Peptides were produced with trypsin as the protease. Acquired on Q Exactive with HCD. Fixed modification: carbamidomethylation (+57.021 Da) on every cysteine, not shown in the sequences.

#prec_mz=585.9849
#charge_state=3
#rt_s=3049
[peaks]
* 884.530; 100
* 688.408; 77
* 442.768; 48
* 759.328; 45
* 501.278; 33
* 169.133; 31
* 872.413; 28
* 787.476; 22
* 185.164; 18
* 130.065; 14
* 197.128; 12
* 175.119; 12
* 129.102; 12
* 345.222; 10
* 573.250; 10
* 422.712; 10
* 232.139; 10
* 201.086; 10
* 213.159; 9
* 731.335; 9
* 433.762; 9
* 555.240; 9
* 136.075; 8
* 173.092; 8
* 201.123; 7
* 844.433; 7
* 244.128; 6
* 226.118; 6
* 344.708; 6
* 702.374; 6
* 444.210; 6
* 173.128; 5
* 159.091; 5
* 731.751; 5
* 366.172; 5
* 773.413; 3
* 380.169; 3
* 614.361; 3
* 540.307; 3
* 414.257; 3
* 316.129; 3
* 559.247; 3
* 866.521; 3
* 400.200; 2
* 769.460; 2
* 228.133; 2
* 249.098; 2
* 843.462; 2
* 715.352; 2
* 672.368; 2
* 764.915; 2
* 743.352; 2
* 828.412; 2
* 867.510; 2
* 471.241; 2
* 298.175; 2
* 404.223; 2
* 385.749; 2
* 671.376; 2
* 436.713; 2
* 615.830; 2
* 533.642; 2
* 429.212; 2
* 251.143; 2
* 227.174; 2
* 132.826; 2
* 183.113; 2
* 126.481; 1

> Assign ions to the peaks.
175.119 y1 +R | 232.139 y2 +G | 345.222 y3 +L | 688.408 y5 +TK[+114.0429] | 344.708 y5++ | 787.476 y6 +V | 884.530 y7 +P | 442.768 y7++ | 201.086 b2 +AE | 444.210 b4 +DK | 573.250 b5 +E | 759.328 b6 +W | 380.169 b6++ | 872.413 b7 +I | 436.713 b7++ | 671.376 y5-NH3 | 769.460 y6-H2O | 866.521 y7-H2O | 867.510 y7-NH3 | 433.762 y7-H2O++ | 555.240 b5-H2O | 173.092 a2 | 731.335 a6 | 169.133 int. PV-CO | 173.128 int. VT-CO | 183.113 int. VT-H2O | 197.128 int. PV | 201.123 int. VT | 244.128 int. DK | 298.175 int. PVT | 316.129 int. EW | 429.212 int. EWI | 559.247 int. DKEW | 159.091 imm. W

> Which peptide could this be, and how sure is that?
AEDKEWIPVTK[+114.0429]LGR, probability 99%